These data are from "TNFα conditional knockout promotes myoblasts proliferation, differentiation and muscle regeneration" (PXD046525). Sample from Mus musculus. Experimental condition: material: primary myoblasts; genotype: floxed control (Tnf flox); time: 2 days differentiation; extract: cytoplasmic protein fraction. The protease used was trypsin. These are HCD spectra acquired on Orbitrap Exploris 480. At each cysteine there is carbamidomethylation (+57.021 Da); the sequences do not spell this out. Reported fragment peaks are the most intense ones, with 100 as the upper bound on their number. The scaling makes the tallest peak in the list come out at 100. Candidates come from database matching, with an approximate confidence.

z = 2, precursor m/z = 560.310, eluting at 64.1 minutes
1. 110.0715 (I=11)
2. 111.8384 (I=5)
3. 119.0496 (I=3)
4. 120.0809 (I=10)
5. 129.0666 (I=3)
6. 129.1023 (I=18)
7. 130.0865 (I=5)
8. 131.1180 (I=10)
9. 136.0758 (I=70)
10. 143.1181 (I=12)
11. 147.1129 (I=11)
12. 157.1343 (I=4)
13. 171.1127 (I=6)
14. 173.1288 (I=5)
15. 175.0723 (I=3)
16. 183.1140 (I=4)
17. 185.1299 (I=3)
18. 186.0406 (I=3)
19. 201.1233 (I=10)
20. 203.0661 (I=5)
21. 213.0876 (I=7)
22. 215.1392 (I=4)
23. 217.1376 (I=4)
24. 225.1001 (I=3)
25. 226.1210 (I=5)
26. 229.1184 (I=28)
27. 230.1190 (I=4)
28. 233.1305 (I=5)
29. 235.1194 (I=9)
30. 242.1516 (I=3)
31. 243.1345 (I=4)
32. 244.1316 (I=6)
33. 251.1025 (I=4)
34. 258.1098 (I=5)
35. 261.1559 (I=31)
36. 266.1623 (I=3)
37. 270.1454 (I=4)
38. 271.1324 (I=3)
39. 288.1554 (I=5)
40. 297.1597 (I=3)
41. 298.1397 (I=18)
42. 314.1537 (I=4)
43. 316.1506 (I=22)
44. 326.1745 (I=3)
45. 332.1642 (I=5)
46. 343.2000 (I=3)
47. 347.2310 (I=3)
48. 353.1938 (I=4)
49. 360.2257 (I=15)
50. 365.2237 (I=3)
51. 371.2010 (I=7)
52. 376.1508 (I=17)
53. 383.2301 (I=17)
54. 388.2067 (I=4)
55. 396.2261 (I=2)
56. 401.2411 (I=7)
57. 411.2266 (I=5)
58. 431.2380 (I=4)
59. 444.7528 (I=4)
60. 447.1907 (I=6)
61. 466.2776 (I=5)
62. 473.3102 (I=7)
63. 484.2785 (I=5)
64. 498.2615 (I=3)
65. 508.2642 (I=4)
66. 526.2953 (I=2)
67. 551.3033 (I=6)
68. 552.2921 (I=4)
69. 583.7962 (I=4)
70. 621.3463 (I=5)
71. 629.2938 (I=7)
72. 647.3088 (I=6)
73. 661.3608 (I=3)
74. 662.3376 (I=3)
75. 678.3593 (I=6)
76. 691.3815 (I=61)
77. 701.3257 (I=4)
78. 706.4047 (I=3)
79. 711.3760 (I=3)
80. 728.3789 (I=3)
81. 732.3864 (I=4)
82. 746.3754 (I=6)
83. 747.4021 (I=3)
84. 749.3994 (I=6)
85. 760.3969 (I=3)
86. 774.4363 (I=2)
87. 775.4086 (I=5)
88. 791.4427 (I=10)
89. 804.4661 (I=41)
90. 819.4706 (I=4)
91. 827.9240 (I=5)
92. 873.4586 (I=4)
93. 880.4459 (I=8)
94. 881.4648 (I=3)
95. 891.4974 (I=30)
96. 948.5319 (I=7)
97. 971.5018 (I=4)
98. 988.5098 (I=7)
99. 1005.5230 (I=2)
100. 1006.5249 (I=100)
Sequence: LN[Deamidated]SLMSLVNK [99%]
Modifications: deamidation on N2 | Matched intensity: 53% | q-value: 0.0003 | Protein match: 26S proteasome non-ATPase regulatory subunit 12 (Psmd12, Q9D8W5) | Location: 432-441 | Taxon: Mus musculus
Annotation:
1006.5249	y9
691.3815	y6
804.4661	y7
261.1559	y2
891.4974	y8
229.1184	b2
316.1506	b3
298.1397	b3-H2O
129.1023	y1-H2O
360.2257	y3
147.1129	y1
201.1233	a2
988.5098	y9-H2O
629.2938	b6-H2O
473.3102	y4
551.3033	prec-H2O 2+
647.3088	b6
244.1316	y2-NH3
447.1907	int. N[Deamidated]SLM
332.1642	int. SLM
130.0865	y1-NH3
411.2266	b4-H2O
203.0661	int. N[Deamidated]S
288.1554	a3
314.1537	int. SLM-H2O
230.1190	b2 isotope
175.0723	int. N[Deamidated]S-CO
343.2000	y3-NH3
760.3969	b7